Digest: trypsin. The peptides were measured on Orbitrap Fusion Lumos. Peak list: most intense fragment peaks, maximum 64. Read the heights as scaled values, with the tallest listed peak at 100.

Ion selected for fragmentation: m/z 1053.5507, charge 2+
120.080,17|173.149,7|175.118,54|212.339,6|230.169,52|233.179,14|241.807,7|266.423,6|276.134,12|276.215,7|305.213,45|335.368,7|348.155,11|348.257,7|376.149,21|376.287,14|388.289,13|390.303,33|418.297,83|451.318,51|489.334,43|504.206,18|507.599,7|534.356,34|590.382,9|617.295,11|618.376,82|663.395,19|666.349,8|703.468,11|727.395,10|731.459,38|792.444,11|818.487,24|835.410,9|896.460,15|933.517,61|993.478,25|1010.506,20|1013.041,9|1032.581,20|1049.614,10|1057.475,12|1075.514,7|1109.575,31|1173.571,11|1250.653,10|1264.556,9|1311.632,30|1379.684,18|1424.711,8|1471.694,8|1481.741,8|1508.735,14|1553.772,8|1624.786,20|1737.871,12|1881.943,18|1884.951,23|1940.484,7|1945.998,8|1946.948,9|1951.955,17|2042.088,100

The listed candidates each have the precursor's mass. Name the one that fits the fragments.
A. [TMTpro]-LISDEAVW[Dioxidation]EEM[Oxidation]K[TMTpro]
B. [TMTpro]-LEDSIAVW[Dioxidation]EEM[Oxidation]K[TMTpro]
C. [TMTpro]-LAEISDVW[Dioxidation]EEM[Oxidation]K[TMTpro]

C
Matched ions (b and y): 9 for A, 9 for B and 13 for C.

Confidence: good, 90%
Labelled peaks: b1 (418.30), b3 (618.38), b6 (933.52), y1 (451.32), cleaved tag (305.21), b2 (489.33), b4 (731.46), y2-CH4SO (534.36), a1 (390.30), y6-CH4SO (1109.58), y8-CH4SO (1311.63), b5 (818.49), b7 (1032.58), y5-CH4SO (1010.51), y11-CH4SO (1624.79), y3-CH4SO (663.40), b9 (1379.68), b10 (1508.74), y5-NH3 (1057.48), y4-CH4SO (792.44), a4 (703.47), y6 (1173.57), b8 (1250.65), y3 (727.40), a3 (590.38), y9-CH4SO (1424.71), y9-NH3 (1471.69)